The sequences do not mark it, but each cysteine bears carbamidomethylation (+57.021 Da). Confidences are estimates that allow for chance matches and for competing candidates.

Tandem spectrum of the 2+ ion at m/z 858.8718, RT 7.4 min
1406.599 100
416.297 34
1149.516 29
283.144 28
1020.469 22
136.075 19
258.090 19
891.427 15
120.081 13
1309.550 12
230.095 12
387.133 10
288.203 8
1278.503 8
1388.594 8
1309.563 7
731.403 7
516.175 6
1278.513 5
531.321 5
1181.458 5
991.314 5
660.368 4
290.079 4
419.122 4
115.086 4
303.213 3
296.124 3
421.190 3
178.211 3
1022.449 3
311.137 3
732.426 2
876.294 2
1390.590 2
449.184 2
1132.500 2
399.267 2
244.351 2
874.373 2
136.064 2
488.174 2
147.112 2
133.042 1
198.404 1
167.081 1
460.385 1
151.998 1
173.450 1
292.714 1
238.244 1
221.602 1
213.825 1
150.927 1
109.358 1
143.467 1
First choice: FYPCEECAEDLRK
Confidence: tentative, 50%
Other contenders: FYPCEECAEDIRK - tentative, 50%
Identified fragments (best match): imm(F) = 120.081, imm(C(cam)) = 133.042, imm(Y) = 136.075, y(1) = 147.112, int(PC-CO) = 230.095, int(PC) = 258.090, a(2) = 283.144, int(CE) = 290.079, y(2) = 303.213, b(2) = 311.137, int(PCE) = 387.133, y(3)-NH3 = 399.267, y(3) = 416.297, int(CEE) = 419.122, int(PCEE) = 516.175, y(4) = 531.321, y(5) = 660.368, y(6) = 731.403, y(7) = 891.427, y(8) = 1020.469, y(9)-NH3 = 1132.500, y(9) = 1149.516, y(10) = 1309.550, y(11)-H2O = 1388.594, y(11) = 1406.599

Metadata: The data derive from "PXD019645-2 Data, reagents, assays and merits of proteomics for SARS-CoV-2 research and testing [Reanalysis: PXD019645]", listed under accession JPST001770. Cleaved with trypsin. Instrument used: Orbitrap Fusion Lumos.